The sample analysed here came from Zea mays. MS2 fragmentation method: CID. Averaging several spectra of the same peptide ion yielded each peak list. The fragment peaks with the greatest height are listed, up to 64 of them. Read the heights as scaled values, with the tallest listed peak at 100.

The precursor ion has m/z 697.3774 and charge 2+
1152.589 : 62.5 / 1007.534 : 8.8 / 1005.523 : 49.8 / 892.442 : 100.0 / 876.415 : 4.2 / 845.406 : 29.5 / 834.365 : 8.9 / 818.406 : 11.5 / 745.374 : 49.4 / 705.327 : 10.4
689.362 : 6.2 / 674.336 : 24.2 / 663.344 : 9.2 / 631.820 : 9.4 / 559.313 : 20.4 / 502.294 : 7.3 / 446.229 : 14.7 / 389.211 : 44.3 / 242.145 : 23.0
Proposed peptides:
  LQFIFADLGNQK, probability 99%
Modified residues: none | Chemical formula: C65H100N16O18 | Share of listed intensity explained: 84% | Stretches of unproven order: L1-Q2, N10-K12
Fragment annotation: [(446.229, "y4"), (559.313, "y5"), (674.336, "y6"), (745.374, "y7"), (892.442, "y8"), (1152.589, "y10"), (242.145, "b2"), (389.211, "b3"), (502.294, "b4"), (1005.523, "b9"), (631.820, "y11-H2O++"), (818.406, "b7-NH3")]